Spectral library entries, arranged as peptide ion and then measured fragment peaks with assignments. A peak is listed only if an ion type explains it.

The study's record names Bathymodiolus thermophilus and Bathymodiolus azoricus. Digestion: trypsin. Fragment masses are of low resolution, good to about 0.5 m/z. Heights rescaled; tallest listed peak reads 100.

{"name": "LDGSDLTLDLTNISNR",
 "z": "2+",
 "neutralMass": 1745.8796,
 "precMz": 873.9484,
 "mass": [289.17, 376.32, 470.17, 488.17, 489.25, 601.45, 603.42, 684.43, 702.39, 704.45, 705.52, 815.50, 817.52, 818.48, 865.05, 930.38, 932.48, 933.53, 1027.57, 1045.63, 1046.56, 1126.59, 1127.59, 1129.60, 1146.56, 1147.56, 1240.63, 1241.73, 1258.78, 1259.70, 1260.79, 1353.66, 1371.74, 1372.78, 1374.73],
 "relInt": [9, 40, 8, 9, 26, 12, 30, 24, 9, 51, 15, 13, 33, 11, 38, 10, 100, 39, 8, 53, 20, 16, 6, 8, 51, 46, 16, 9, 9, 15, 7, 8, 26, 13, 10],
 "ann": ["y2", "y3", "b5-H2O", "b5", "y4", "b6", "y5", "b7-H2O", "b7", "y6", "y6+i", "b8", "y7", "y7+i", "precursor-H2O^2", "b9", "y8", "y8+i", "y9-H2O", "y9", "y9+i", "b11-H2O", "b11-H2O+i", "y10-NH3", "y10", "y10+i", "b12-H2O", "b12-H2O+i", "b12", "y11", "y11+i", "b13-H2O", "b13", "b13+i", "y12"]}
How sure: 0.99